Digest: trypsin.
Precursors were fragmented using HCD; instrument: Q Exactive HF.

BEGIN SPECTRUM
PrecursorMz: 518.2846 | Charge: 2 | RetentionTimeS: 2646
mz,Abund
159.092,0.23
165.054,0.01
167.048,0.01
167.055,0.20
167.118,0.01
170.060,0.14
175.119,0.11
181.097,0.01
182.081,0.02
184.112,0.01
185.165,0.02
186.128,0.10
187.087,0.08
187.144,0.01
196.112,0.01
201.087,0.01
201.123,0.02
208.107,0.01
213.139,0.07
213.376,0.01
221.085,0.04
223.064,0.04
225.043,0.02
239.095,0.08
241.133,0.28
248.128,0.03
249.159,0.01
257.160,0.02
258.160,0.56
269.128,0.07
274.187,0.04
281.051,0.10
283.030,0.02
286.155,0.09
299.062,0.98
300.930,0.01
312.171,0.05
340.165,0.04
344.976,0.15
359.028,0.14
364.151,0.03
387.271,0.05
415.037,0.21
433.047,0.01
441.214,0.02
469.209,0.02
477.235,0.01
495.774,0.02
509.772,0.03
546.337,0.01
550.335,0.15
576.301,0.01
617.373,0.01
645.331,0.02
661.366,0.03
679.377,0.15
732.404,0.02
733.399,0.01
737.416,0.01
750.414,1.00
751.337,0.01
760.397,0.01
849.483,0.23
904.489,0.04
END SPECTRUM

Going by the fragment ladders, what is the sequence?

The 2+ precursor at m/z 518.2846 corresponds to a neutral mass of 1034.555 Da.

Stepping through the y ions from the C-terminus, beginning from water plus a proton (19.018):
y1 175.119: +156.101 = R
y2 274.187: +99.068 = V
y3 387.271: +113.084 = L/I
y4 550.335: +163.064 = Y
y5 679.377: +129.042 = E
y6 750.414: +71.037 = A
y7 849.483: +99.069 = V
Subtract the last y ion from the whole peptide (MH+): 186.08 = W

Sequence matched: WVAEYLVR (theoretical mass 1034.555 Da). Note that the steps do not separate L from I.

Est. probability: 0.99
Identified fragments:
159.092: Imm-W
175.119: y1
201.087: AE internal
257.160: y2-NH3
258.160: a2
274.187: y2
286.155: b2
364.151: AEY internal
387.271: y3
477.235: AEYL internal
509.772: prec-NH3²⁺
550.335: y4
661.366: y5-H2O
679.377: y5
732.404: y6-H2O
750.414: y6
849.483: y7